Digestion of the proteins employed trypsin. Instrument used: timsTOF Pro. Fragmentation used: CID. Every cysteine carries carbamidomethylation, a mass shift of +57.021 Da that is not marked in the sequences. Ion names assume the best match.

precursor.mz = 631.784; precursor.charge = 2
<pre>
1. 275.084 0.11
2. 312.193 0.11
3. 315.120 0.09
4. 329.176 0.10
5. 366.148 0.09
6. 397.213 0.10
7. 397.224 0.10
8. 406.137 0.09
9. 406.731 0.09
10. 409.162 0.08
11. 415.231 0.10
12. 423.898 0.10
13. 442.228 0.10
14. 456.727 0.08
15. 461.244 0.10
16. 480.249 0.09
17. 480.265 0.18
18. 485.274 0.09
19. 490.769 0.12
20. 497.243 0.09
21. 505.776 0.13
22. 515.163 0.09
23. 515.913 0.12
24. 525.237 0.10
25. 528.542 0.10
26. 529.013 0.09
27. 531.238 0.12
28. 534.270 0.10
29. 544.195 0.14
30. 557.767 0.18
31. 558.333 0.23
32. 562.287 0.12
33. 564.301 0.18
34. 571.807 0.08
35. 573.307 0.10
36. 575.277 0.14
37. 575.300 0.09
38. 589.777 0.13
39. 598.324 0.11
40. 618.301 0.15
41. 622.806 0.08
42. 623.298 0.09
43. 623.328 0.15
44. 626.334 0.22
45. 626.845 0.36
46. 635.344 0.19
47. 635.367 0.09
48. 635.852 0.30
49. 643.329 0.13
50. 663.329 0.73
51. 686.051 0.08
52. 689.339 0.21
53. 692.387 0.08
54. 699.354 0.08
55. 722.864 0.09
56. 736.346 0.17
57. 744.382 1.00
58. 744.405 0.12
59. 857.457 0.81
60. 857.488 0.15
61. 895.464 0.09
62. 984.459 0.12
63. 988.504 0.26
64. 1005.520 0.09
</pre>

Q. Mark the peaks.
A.
480.265	y4
643.329	y5 +Y
744.382	y6 +T
857.457	y7 +I
988.504	y8 +M
275.084	b2 +NC

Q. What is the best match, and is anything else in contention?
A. NCMITYAAYR
Est. probability: 0.99

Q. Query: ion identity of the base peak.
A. The peak at m/z 744.382 is the ion y6, which here means the last 6 residues (TYAAYR), charge 1+.

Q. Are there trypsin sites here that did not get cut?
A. Zero missed sites.